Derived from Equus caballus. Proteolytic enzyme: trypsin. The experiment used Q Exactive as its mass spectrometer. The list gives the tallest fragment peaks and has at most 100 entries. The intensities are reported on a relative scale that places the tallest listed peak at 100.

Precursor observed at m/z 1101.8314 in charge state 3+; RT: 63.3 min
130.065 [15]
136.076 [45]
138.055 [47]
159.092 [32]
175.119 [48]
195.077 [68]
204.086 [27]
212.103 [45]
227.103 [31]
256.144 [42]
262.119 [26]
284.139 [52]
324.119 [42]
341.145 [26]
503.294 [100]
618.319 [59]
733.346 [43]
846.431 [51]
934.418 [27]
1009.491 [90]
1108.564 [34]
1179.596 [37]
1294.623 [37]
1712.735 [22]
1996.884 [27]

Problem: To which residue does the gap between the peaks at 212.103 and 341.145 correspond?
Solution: They sit 129.042 apart, and that matches glutamate (E) (residue mass 129.043).

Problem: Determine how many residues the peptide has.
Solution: 27 residues in total.

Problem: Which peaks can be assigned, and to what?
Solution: 175.119: y1 +R, 503.294: y4 +AKE, 618.319: y5 +D, 733.346: y6 +D, 846.431: y7 +L, 1009.491: y8 +Y, 1108.564: y9 +V, 1179.596: y10 +A, 1294.623: y11 +D, 1712.735: y14 +C[+57.0215]EE, 212.103: b2 +NP, 341.145: b3 +E, 934.418: b8, 195.077: b2-NH3, 324.119: b3-NH3, 227.103: PE internal, 256.144: PW-CO internal, 262.119: FN internal, 284.139: PW internal, 136.076: imm(Y), 159.092: imm(W)

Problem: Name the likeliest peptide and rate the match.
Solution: NPETDTYILFNPWC[+57.0215]EEDAVYLDDAKER (high)

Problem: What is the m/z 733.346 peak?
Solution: The peak at m/z 733.346 is the ion y6, which here means the last 6 residues (DDAKER), charge 1+.